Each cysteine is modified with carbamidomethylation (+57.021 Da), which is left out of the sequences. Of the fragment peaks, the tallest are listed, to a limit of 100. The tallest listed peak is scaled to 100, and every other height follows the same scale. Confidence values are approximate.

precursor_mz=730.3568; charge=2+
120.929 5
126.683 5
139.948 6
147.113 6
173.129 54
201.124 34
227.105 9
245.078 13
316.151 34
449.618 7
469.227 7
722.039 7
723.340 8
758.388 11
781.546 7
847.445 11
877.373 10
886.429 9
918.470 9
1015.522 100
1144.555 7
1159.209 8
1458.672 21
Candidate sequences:
1. SLDEPAAW[+15.9949]DQLAK (65%)
2. none of these (35%)
Measured neutral mass: 1458.699 Da
Peak labels: y1 147.113, a2 173.129, b2 201.124, internal EP 227.105, internal DE 245.078, b3 316.151, y6-18 758.388, y8 918.470, y9 1015.522, y10 1144.555

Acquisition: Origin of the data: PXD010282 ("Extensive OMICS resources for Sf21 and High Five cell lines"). Organisms in this study: Spodoptera frugiperda and Trichoplusia ni. The proteins underwent trypsin digestion. The software merged each recognised isotope cluster into one peak at charge 1.